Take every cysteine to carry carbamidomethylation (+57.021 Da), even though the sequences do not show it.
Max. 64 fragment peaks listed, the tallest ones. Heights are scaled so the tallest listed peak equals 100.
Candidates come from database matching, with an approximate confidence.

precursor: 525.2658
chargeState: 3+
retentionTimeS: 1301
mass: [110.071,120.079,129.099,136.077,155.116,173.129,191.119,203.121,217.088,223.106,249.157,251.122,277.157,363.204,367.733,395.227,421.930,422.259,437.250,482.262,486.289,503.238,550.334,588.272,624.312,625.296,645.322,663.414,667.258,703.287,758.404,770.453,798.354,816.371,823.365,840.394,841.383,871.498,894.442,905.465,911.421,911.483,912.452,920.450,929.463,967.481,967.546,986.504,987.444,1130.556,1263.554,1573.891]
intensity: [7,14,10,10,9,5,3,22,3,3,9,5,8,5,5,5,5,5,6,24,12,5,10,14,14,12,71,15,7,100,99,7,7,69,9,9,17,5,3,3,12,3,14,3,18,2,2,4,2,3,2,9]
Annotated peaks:
| m/z | ion |
|---|---|
| 395.227 | y3 +TFK |
| 482.262 | y4 +S |
| 645.322 | y5 +Y |
| 758.404 | y6 +L |
| 871.498 | y7 +I |
| 986.504 | y8 +D |
| 588.272 | b6 |
| 703.287 | b7 +D |
| 816.371 | b8 +I |
| 929.463 | b9 +L |
| 277.157 | y2-17 |
| 798.354 | b8-18 |
| 1263.554 | b12-17 |
| 120.079 | imm(F) |
| 136.077 | imm(Y) |
Candidate peptides: {"KESGADDILYSTFK": "90%"}
Formula: C70H108N16O25
Explained intensity: 62%
Bond coverage: 6 of 13
Observed mass: 1572.776 Da
Residues the ladder does not order: K1-D6, T12-K14
Probable second peptide in the scan: HSIVLIASENFTSR, charge 3, m/z 525.28; its peaks: b4 437.250, b5 550.334, y5 624.312, b6 663.414, y8 911.421

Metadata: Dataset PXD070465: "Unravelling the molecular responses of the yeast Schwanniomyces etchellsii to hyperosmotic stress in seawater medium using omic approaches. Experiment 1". Protease used: trypsin. Analysis was carried out on TripleTOF 6600+.